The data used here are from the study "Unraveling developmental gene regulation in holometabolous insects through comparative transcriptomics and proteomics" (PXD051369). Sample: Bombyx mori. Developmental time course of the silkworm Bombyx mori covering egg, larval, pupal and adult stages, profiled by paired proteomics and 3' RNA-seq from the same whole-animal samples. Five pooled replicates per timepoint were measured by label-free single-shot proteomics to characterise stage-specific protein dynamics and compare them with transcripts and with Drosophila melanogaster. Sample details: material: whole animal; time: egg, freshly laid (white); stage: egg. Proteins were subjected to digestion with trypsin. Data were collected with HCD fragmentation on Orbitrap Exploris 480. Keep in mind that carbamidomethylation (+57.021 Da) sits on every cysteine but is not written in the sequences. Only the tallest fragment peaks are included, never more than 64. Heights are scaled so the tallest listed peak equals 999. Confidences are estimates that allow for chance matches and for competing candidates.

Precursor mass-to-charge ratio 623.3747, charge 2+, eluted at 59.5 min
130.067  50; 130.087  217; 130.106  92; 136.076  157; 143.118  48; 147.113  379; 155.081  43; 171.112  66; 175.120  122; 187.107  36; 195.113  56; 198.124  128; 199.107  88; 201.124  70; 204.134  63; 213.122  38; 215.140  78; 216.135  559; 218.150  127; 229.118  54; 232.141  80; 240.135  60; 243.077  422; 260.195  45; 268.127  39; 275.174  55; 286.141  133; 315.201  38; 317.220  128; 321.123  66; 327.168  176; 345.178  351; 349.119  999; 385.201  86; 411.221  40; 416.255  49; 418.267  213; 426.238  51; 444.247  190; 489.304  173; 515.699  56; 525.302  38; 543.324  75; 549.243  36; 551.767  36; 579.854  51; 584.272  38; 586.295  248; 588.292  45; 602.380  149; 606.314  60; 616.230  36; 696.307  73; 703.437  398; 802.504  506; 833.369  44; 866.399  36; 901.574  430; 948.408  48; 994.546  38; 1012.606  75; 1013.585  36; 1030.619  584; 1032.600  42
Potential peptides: {"SKEVVTLATGIK": "99%"}
Molecular formula: C55H100N14O18 | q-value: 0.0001 | Residues the ladder does not order: T6-L7
Interpreted peaks:
147.113  y(1)
260.195  y(2)
317.220  y(3)
418.267  y(4)
489.304  y(5)
703.437  y(7)
802.504  y(8)
901.574  y(9)
1030.619  y(10)
579.854  y(11)++
216.135  b(2)
345.178  b(3)
444.247  b(4)
130.087  y(1)-NH3
1012.606  y(10)-H2O
1013.585  y(10)-NH3
198.124  b(2)-H2O
199.107  b(2)-NH3
327.168  b(3)-H2O
426.238  b(4)-H2O
525.302  b(5)-H2O
416.255  a(4)
143.118  int GI-CO
171.112  int GI
201.124  int VT
215.140  int TL
229.118  int EV